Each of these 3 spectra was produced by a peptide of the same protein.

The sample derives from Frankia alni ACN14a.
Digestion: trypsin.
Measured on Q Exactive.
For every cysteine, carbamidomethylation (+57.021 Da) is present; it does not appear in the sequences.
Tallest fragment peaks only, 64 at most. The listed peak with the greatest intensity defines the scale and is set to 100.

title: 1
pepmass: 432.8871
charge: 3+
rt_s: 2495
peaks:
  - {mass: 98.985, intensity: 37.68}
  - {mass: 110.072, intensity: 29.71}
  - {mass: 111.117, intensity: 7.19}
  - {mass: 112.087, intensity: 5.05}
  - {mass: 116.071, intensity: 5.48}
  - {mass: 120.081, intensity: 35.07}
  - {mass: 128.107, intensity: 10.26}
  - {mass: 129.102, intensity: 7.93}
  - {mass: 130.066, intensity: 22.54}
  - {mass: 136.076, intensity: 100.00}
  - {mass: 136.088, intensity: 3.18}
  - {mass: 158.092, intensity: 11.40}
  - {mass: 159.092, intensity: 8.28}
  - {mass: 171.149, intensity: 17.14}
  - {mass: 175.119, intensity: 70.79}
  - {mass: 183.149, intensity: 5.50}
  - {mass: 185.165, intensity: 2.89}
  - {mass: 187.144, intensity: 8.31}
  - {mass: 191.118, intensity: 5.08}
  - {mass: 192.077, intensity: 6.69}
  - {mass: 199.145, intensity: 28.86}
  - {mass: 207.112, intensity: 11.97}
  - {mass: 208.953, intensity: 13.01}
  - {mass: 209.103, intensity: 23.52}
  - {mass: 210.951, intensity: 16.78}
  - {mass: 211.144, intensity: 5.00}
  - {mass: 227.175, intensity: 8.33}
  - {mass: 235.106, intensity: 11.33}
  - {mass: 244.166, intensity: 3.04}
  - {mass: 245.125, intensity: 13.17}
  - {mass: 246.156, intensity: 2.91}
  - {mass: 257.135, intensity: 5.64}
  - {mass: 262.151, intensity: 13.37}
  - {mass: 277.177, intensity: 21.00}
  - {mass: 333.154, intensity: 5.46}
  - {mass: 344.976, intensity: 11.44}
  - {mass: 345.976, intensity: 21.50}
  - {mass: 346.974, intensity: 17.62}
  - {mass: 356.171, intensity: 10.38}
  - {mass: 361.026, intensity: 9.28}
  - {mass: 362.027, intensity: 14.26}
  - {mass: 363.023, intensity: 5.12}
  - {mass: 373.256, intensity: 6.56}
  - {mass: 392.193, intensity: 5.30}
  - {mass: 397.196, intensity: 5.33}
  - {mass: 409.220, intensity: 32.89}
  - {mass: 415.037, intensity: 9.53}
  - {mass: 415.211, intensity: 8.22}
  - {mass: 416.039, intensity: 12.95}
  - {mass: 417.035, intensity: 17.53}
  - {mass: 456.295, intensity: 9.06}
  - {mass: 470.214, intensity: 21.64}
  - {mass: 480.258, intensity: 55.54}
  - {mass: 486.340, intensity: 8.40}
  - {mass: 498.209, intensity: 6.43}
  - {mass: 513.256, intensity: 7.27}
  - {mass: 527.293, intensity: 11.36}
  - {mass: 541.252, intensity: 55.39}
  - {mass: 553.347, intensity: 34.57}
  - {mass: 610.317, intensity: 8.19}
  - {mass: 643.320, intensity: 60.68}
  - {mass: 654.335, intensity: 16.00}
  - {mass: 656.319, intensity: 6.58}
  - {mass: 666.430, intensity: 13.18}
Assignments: 175.119 [y1]; 262.151 [y2]; 409.220 [y3]; 480.258 [y4]; 643.320 [y5]; 209.103 [b2]; 356.171 [b3]; 470.214 [b4]; 541.252 [b5]; 654.335 [b6]; 158.092 [y1-NH3]; 245.125 [y2-NH3]; 392.193 [y3-NH3]; 513.256 [a5]; 207.112 [internal YA-CO]; 235.106 [internal YA]; 333.154 [internal FNA]; 110.072 [imm H]; 112.087 [imm R-NH3]; 120.081 [imm F]; 136.076 [imm Y]
ID: AHFNALYAFSR
P(correct): 99%

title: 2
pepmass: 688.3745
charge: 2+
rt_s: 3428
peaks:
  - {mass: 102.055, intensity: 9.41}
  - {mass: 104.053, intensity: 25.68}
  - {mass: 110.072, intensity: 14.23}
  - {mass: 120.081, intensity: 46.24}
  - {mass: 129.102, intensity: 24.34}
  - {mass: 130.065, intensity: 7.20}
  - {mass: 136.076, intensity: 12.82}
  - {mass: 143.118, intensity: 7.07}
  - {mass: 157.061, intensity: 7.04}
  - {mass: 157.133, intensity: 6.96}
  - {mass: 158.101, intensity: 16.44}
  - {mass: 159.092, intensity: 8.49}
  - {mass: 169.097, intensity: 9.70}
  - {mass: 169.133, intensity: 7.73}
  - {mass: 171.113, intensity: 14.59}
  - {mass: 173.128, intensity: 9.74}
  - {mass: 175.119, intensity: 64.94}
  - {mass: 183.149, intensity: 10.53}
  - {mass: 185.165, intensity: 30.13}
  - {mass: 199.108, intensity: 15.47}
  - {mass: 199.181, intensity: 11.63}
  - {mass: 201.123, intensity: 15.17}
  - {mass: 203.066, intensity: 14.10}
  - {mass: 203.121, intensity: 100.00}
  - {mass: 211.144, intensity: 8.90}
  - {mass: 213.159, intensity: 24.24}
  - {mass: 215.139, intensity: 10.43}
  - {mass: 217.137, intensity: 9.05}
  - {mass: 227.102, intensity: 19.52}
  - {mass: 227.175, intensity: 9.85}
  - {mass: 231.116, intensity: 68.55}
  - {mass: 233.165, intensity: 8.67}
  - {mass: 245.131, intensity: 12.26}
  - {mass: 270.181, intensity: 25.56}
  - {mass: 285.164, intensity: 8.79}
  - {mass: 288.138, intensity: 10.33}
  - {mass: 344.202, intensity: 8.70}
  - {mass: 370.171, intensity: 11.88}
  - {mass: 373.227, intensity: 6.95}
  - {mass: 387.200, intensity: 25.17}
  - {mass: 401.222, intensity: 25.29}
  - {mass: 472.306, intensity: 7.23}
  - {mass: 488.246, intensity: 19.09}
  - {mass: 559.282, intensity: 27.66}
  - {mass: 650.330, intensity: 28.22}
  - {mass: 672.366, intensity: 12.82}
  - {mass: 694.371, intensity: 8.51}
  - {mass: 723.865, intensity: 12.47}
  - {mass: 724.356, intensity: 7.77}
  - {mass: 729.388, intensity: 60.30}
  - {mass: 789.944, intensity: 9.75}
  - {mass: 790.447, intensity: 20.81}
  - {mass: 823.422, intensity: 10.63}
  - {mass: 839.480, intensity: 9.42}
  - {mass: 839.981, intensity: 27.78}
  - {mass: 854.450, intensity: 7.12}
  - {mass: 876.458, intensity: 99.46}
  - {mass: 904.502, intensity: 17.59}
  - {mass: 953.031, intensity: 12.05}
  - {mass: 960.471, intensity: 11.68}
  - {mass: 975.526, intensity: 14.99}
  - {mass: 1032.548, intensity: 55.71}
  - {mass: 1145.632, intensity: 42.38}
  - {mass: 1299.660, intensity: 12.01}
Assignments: 175.119 [y1]; 387.200 [y3]; 488.246 [y4]; 559.282 [y5]; 672.366 [y6]; 729.388 [y7]; 876.458 [y8]; 975.526 [y9]; 1032.548 [y10]; 1145.632 [y11]; 231.116 [b2]; 344.202 [b3]; 401.222 [b4]; 370.171 [y3-NH3]; 203.121 [a2]; 373.227 [a4]; 143.118 [internal LG-CO]; 171.113 [internal LG]; 185.165 [internal VL-CO]; 199.108 [internal TP]; 213.159 [internal VL]; 270.181 [internal VLG]; 104.053 [imm M]; 120.081 [imm F]
ID: MVLGVFGLATPDR
P(correct): 99%

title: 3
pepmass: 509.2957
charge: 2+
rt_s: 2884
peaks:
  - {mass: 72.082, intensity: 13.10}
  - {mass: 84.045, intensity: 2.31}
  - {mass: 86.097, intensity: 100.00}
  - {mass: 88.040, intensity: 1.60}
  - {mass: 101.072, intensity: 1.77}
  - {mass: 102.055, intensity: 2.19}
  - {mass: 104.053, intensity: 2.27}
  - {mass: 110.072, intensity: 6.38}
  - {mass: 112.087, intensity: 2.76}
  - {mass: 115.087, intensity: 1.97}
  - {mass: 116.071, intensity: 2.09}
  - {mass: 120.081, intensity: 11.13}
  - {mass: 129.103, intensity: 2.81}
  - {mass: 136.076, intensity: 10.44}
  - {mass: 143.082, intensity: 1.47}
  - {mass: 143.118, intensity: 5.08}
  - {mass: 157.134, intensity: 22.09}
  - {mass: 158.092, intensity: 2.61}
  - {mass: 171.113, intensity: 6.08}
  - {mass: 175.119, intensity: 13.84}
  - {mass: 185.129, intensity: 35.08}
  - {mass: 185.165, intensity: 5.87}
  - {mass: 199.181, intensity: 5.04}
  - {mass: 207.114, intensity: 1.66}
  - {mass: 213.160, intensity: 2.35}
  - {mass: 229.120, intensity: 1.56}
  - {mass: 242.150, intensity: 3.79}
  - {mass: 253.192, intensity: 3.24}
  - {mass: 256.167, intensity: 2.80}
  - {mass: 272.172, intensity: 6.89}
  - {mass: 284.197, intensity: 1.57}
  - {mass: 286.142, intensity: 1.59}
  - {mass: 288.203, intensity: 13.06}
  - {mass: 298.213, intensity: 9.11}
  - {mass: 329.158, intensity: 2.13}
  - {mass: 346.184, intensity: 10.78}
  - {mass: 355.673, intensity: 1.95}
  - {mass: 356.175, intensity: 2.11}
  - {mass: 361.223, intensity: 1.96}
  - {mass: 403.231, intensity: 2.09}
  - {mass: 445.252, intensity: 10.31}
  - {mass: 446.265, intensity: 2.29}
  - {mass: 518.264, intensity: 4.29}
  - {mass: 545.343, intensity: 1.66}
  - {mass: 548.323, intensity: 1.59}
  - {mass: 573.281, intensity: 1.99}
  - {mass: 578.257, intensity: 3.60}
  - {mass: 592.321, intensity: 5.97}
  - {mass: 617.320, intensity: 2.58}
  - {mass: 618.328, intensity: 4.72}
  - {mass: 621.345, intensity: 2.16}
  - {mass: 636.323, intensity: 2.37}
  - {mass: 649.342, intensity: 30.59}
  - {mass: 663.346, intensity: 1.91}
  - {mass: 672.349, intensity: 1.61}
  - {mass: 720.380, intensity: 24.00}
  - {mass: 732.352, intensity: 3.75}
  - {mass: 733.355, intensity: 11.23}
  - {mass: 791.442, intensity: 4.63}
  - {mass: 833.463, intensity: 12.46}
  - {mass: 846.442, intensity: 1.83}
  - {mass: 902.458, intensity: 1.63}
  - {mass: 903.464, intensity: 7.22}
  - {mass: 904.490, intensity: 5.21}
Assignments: 175.119 [y1]; 346.184 [y4]; 445.252 [y5]; 592.321 [y6]; 649.342 [y7]; 720.380 [y8]; 833.463 [y9]; 185.129 [b2]; 298.213 [b3]; 158.092 [y1-NH3]; 329.158 [y4-NH3]; 157.134 [a2]; 242.150 [internal LAG]; 256.167 [internal ALA]; 72.082 [imm V]; 86.097 [imm L/I]; 112.087 [imm R-NH3]; 120.081 [imm F]
ID: LALAGFVGGGR
P(correct): 99%
Probably mixed in: LGIDVDDLR [z=2] - 171.113 [b2]; 284.197 [b3]; 288.203 [y2]; 403.231 [y3]; 732.352 [y6]; 902.458 [y8]

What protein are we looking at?
Phytoene synthase (FRAAL1428, Q0RQT7).

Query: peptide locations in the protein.
AHFNALYAFSR (51-61), MVLGVFGLATPDR (152-164), LALAGFVGGGR (250-260).

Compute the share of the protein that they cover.
35 out of 332 residues (11%).